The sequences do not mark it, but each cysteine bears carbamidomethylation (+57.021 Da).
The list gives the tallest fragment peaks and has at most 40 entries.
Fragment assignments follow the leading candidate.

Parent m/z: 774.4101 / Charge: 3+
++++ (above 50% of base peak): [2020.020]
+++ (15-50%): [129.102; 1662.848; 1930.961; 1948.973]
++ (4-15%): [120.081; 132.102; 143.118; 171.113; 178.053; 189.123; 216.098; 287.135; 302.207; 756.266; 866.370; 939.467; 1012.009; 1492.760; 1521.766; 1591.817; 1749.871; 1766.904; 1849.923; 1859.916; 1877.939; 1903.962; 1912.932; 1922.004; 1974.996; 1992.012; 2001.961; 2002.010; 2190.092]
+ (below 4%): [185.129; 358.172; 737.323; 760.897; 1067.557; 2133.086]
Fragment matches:
y1 +L 132.102
y2 +G 189.123
y3 +L 302.207
b6 737.323
b7 +E 866.370
b13^2 760.897
b14 +A 1591.817
b15 +A 1662.848
b16 +S 1749.871
b17 +Q 1877.939
b17^2 939.467
b18 +A 1948.973
b19 +A 2020.020
b20 +L 2133.086
b21 +G 2190.092
y2-H2O 171.113
b17-H2O 1859.916
b18-H2O 1930.961
b19-H2O 2002.010
a19 1992.012
internal AL 185.129
internal SQ 216.098
internal ASQ 287.135
internal AASQ 358.172
imm F 120.081
Likeliest peptide: KETCFAEEGKKLVAASQAALGL (0.99)
Mods: only the fixed ones
Formula: C101H169N27O33S
Calculated mass: 2320.2097 Da
Precursor error: -0.5 ppm
Share of listed intensity explained: 75%
Bonds covered: 11 of 21
Protein match: Albumin (ALB, P02768)
Protein positions: 588-609
Measured neutral mass: 2320.208 Da
Order not shown by the fragments: K1-A6, E8-V13

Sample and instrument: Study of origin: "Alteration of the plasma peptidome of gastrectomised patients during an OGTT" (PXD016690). Organism of origin: Homo sapiens. The study asks how gastric surgery changes the plasma gut hormone response to an oral glucose tolerance test. Plasma from gastrectomised and control individuals was profiled by peptidomics to monitor insulin and incretin peptides together. Experimental condition: material: blood plasma; extract: acetonitrile precipitation and HLB solid-phase extraction (peptides). Protease treatment was omitted before the peptides were measured. Run on Q Exactive.